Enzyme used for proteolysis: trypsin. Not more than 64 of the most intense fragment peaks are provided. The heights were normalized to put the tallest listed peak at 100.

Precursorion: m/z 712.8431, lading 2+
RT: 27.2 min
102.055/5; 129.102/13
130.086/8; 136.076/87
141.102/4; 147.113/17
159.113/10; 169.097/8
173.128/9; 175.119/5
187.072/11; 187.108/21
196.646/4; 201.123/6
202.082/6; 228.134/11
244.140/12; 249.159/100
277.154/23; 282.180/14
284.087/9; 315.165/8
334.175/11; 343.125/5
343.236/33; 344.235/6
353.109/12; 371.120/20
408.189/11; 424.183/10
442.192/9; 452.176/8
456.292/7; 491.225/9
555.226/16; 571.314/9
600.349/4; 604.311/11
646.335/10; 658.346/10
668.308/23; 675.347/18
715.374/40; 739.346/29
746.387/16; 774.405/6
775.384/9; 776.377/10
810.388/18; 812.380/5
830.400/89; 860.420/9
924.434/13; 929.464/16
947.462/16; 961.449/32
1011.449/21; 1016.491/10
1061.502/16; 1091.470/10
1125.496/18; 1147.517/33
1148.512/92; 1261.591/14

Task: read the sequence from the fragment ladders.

At charge 2+, a precursor m/z of 712.8431 gives a neutral mass of 1423.672 Da.

Beginning at water plus a proton (19.018), read the y ions from the C-terminus:
y1 147.113: +128.095 = K
y3 408.189: +261.076 = tentatively C(+57.02) + T, or M(+15.99) + N, order unknown
y4 555.226: +147.037 = M(+15.99)
y5 668.308: +113.082 = L/I
y6 739.346: +71.038 = A
y7 810.388: +71.042 = A
y8 924.434: +114.046 = N
y9 1011.449: +87.015 = S
y10 1125.496: +114.047 = N
Step from the last y ion to MH+: 299.18 = tentatively L/I + W, order unknown

Sequence with mass gaps: <gap 299.18>NSNAALM[+15.9949]<gap 261.076>K. Mass does not tell L from I, so L stands for either.

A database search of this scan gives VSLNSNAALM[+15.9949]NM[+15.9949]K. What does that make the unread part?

VSL weighs 299.185, for the gap of 299.18.
NM[+15.9949] weighs 261.078, for the gap of 261.076.
Its calculated mass is 1423.680 Da, and the precursor gives 1423.672.

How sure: 90%
Interpreted peaks:
ion	m/z
y1	147.113
y3	408.189
y4	555.226
y5	668.308
y6	739.346
y7	810.388
y8	924.434
y9	1011.449
y10	1125.496
b2	187.108
y1-H2O	129.102
y1-NH3	130.086
y4-CH4SO	491.225
y5-CH4SO	604.311
y6-CH4SO	675.347
y7-CH4SO	746.387
y9-CH4SO	947.462
y10-CH4SO	1061.502
b2-H2O	169.097
b3-H2O	282.180
a2	159.113